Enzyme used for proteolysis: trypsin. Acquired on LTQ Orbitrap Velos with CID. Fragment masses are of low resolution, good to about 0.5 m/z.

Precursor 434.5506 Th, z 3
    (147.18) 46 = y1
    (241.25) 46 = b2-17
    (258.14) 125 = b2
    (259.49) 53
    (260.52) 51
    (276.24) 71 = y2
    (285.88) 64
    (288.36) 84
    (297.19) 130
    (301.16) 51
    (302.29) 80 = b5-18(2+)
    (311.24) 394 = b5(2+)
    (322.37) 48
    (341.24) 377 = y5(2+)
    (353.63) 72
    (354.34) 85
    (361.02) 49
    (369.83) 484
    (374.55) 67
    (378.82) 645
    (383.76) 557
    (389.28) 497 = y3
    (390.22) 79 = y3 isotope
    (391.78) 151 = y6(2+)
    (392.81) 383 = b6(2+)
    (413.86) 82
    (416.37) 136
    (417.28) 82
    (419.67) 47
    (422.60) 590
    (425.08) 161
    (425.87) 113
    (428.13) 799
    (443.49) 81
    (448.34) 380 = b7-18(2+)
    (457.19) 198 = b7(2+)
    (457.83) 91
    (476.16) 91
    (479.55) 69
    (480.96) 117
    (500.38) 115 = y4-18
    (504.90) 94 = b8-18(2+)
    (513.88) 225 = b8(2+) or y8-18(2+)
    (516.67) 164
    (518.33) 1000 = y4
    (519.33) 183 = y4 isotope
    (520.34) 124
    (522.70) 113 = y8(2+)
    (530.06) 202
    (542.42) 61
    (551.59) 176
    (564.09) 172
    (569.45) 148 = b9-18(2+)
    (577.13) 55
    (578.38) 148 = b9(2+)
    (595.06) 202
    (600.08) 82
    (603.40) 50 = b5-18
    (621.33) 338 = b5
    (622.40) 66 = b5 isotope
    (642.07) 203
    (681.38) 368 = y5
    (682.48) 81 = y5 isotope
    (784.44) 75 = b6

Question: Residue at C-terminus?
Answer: Lysine (K)

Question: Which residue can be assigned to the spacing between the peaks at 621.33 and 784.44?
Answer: The gap comes to 163.11. The residue that fits is tyrosine (Y), residue mass 163.06.

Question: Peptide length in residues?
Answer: Residues: 10.

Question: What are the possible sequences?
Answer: TRFDTYELEK
Probability correct: 99%

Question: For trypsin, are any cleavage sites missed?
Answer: Yes: after R2 (1 in all).

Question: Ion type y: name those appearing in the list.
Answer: y1, y2, y3, y4, y5, y6 and y8.

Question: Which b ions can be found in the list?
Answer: b2, b5, b6, b7 and b9.